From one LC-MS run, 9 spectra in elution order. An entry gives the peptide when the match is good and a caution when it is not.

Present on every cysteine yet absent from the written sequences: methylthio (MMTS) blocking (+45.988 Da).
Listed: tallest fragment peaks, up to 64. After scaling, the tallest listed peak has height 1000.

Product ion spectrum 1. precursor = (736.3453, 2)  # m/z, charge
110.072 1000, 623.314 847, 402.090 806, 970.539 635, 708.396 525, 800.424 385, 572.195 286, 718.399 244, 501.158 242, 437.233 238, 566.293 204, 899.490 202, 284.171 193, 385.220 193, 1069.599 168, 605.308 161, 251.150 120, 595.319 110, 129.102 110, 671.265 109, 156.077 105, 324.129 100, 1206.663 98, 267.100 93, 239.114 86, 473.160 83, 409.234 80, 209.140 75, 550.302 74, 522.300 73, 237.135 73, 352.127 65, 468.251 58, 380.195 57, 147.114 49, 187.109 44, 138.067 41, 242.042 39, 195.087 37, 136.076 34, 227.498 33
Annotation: y1 = 147.11 | y2 = 284.17 | y3 = 385.22 | y8 = 800.42 | y9 = 899.49 | y10 = 970.54 | y11 = 1069.60 | y12 = 1206.66 | b3 = 402.09 | b4 = 501.16 | b5 = 572.20 | b6 = 671.27 | y1-18 = 129.10 | y12-17^2 = 595.32 | a4 = 473.16 | internal HV-28 = 209.14 | internal HV = 237.14 | internal TH = 239.11 | H immonium = 110.07
Best match: CDHVAVGTGTVTHK at M+1, very strong
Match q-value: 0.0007; Measured neutral mass: 1470.676 Da (M+1 peak); Order not shown by the fragments: C1-D2, G7-V11

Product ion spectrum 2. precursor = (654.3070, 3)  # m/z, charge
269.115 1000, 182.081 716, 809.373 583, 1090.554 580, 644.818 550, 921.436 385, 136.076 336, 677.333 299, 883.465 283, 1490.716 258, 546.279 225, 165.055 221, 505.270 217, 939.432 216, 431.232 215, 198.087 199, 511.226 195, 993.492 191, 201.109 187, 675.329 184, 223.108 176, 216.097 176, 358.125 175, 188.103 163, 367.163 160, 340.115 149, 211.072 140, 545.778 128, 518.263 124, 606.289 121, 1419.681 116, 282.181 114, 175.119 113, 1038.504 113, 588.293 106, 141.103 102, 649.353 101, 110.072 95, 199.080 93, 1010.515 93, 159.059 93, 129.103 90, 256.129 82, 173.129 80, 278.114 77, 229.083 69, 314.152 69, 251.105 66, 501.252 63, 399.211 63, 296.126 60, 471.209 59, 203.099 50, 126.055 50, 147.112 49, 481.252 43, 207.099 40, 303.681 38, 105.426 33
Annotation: y1 = 175.12 | y3 = 399.21 | y5 = 649.35 | y7 = 883.47 | y11^2 = 644.82 | y12 = 1419.68 | y13 = 1490.72 | b2 = 229.08 | b3 = 358.13 | b4 = 471.21 | b2-18 = 211.07 | b3-18 = 340.12 | internal GGY = 278.11 | H immonium = 110.07 | Y immonium = 136.08
Best match: [Delta:H(2)C(2)]-DSEIAMGGYQPHHLSHR, moderate
Measured neutral mass: 1959.899 Da

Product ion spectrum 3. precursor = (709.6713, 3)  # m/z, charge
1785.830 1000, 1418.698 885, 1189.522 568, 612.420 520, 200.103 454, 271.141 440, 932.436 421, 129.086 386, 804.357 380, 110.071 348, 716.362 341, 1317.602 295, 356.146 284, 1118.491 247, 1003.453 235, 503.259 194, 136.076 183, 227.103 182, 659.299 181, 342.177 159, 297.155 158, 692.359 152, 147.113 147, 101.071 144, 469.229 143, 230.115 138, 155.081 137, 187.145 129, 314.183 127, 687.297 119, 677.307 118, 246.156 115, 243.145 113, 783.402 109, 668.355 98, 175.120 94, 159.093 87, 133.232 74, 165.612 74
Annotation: y1 = 175.12 | y2 = 246.16 | y5 = 503.26 | y10 = 1003.45 | y11 = 1118.49 | y12 = 1189.52 | y13 = 1317.60 | y13^2 = 659.30 | y17 = 1785.83 | b3 = 200.10 | b4 = 271.14 | b5 = 342.18 | b17-17^2 = 804.36 | b20-18^2 = 932.44 | a2 = 101.07 | a4 = 243.15 | a5 = 314.18 | internal PE = 227.10 | internal PEE = 356.15 | internal PEEI = 469.23
Best match: GAAAAPEEIKADAENGEAGEAR, strong
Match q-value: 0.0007; Measured neutral mass: 2125.992 Da; Order not shown by the fragments: G1-A3, P6-I9, A13-E17, A18-E20

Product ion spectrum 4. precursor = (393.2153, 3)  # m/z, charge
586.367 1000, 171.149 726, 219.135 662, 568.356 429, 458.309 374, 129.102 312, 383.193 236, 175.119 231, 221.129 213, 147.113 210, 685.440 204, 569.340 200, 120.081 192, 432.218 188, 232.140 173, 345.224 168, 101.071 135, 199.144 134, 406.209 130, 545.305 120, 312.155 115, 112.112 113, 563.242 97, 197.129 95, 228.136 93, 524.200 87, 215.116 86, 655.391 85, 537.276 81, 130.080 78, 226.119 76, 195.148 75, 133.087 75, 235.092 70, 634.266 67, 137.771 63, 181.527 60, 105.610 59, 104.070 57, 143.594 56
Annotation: y1 = 147.11 | y5 = 432.22 | y6 = 545.31 | b2 = 197.13 | b3 = 312.16 | b4 = 383.19 | y1-18 = 129.10 | a1 = 112.11
Best match: [Delta:H(2)C(2)]-IGDALHIGGGNK, weak
Measured neutral mass: 1176.624 Da

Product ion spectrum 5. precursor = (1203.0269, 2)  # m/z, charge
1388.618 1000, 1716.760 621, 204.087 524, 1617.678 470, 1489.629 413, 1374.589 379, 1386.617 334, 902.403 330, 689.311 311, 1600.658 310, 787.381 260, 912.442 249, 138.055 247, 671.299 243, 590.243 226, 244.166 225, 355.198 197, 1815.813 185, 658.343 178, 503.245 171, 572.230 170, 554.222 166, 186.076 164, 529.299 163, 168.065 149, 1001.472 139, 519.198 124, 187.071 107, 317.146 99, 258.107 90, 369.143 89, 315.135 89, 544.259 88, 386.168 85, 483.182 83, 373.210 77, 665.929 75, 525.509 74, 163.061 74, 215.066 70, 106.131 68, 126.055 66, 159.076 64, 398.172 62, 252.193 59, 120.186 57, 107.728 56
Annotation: y2 = 244.17 | y3 = 373.21 | y5 = 529.30 | y6 = 658.34 | y7 = 787.38 | y8 = 902.40 | y9 = 1001.47 | y12 = 1374.59 | y13 = 1489.63 | y14 = 1617.68 | y15 = 1716.76 | y16 = 1815.81 | b2 = 187.07 | b6 = 519.20 | b7 = 590.24 | b8 = 689.31 | y3-18 = 355.20 | b7-18 = 572.23 | b8-18 = 671.30 | b16-18 = 1600.66 | a2 = 159.08 | internal SSAA = 317.15
Best match: GESSSAAVVQDDEEVDEEGVEPK, very strong
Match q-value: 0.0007; Measured neutral mass: 2404.039 Da; Order not shown by the fragments: G1-E2, S3-A6, D12-E14, G19-V20, P22-K23

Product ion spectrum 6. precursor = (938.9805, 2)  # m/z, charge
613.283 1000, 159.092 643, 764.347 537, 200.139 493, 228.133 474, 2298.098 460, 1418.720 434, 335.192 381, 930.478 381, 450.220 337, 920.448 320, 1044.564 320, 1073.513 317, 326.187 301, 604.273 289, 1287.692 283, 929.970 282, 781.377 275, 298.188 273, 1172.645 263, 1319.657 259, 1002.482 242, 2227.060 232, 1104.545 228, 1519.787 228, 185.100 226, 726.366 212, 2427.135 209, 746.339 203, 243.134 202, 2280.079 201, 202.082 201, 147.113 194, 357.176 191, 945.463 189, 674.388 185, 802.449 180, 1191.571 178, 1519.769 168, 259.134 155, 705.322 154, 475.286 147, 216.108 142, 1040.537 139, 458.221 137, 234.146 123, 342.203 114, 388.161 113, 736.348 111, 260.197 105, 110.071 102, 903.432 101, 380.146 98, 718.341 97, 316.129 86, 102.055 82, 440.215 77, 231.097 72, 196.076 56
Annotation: y1 = 147.11 | y2 = 260.20 | y4 = 475.29 | y6 = 674.39 | y7 = 802.45 | y9 = 1044.56 | y10 = 1172.65 | y11 = 1287.69 | y12 = 1418.72 | y13 = 1519.79 | b2 = 228.13 | b3 = 357.18 | b4 = 458.22 | b8 = 945.46 | b4-18 = 440.22 | a2 = 200.14 | prec-17^2 = 929.97 | E immonium = 102.06 | prec-17^2 13C = 930.48
Best match: NLETMDKLEQAQNTIK at M+1, very strong
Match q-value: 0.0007; Measured neutral mass: 1875.946 Da (M+1 peak); Order not shown by the fragments: N1-L2, A11-Q12, N13-T14

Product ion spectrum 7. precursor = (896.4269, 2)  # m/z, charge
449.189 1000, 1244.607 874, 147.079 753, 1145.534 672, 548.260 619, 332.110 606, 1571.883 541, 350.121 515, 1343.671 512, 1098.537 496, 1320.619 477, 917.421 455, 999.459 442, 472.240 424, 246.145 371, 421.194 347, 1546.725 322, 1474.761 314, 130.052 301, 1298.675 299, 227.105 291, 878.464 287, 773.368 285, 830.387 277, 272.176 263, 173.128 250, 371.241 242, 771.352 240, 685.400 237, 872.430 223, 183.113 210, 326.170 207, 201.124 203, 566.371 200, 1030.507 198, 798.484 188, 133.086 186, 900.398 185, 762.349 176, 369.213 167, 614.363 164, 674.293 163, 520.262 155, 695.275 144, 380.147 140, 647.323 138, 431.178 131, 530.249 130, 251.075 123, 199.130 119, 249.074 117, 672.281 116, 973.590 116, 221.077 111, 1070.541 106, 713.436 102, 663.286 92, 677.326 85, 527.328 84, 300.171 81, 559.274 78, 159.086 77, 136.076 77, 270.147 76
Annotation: y1 = 147.08 | y2 = 246.15 | y4 = 472.24 | y7 = 830.39 | y8 = 917.42 | y9 = 1030.51 | y10 = 1145.53 | y11 = 1244.61 | y12 = 1343.67 | b2 = 201.12 | b3 = 350.12 | b4 = 449.19 | b5 = 548.26 | b6 = 647.32 | b7 = 762.35 | b12 = 1320.62 | b14 = 1546.73 | y1-17 = 130.05 | y8-17 = 900.40 | b2-18 = 183.11 | b3-18 = 332.11 | b4-18 = 431.18 | b5-18 = 530.25 | a2 = 173.13 | a4 = 421.19 | a5 = 520.26 | internal CV-28 = 221.08 | internal PE = 227.11 | internal CV = 249.07 | internal PEV = 326.17
Best match: VTCVVVDISKDDPEVQ, very strong
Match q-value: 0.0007; Measured neutral mass: 1790.839 Da; Order not shown by the fragments: V1-T2, K10-D12, P13-E14

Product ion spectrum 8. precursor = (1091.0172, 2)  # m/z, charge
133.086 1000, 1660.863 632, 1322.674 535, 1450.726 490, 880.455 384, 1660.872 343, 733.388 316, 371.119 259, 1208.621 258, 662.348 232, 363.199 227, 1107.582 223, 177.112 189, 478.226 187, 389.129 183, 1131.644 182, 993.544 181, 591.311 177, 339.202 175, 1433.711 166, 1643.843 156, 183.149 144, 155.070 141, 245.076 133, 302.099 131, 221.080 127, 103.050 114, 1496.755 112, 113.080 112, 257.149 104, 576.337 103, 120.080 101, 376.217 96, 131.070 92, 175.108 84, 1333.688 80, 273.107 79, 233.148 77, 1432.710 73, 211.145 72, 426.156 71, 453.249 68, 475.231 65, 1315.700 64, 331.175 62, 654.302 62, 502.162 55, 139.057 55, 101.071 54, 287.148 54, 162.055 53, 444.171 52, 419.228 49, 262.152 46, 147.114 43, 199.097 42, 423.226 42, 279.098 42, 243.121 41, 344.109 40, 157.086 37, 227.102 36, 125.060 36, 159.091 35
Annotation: y2 = 262.15 | y3 = 363.20 | y4 = 478.23 | y5 = 591.31 | y6 = 662.35 | y7 = 733.39 | y8 = 880.46 | y9 = 993.54 | y10 = 1107.58 | y11 = 1208.62 | y12 = 1322.67 | y13 = 1450.73 | y15 = 1660.86 | b2 = 245.08 | b3 = 302.10 | b4 = 389.13 | y13-18 = 1432.71 | y13-17 = 1433.71 | y15-17 = 1643.84 | b4-18 = 371.12 | b5-18 = 502.16 | internal PI-28 = 183.15 | internal PI = 211.15 | internal PIQ = 339.20 | internal PIQN = 453.25 | Q immonium = 101.07 | F immonium = 120.08
Best match: DEGSMPIQNTNLFAALDTSR at M+1, very strong
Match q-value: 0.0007; Measured neutral mass: 2180.020 Da (M+1 peak); Order not shown by the fragments: D1-E2, P6-I7, S19-R20

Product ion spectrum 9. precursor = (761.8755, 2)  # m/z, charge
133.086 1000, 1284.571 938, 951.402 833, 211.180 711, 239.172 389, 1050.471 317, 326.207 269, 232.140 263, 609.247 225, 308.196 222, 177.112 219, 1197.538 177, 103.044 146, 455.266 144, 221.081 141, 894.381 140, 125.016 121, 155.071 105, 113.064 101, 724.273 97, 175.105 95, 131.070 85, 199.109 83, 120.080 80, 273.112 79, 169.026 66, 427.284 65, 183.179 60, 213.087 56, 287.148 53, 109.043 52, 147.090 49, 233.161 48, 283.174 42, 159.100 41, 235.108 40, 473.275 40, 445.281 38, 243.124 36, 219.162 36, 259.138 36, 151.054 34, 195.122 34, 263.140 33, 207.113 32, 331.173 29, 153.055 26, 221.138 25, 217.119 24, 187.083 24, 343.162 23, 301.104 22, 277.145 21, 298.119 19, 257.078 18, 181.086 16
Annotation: y2 = 232.14 | y5 = 609.25 | y6 = 724.27 | y8 = 894.38 | y9 = 951.40 | y10 = 1050.47 | y11 = 1197.54 | y12 = 1284.57 | b2 = 239.17 | b3 = 326.21 | b4 = 473.28 | b3-18 = 308.20 | b4-18 = 455.27 | a2 = 211.18 | a4 = 445.28 | internal SF-28 = 207.11 | internal SF = 235.11 | internal GGID = 343.16 | F immonium = 120.08
Best match: [Delta:H(2)C(2)]-IVSFVGGIDLCDGR, weak; alternatively [Delta:H(2)C(2)]-IVSFVGGLDLCDGR, weak
Measured neutral mass: 1521.736 Da

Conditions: The sample originates from Arabidopsis thaliana. Conditions of this sample: extract: anti-GFP immunoprecipitation. Cleaved with trypsin. Spectra were acquired on Orbitrap Exploris 480.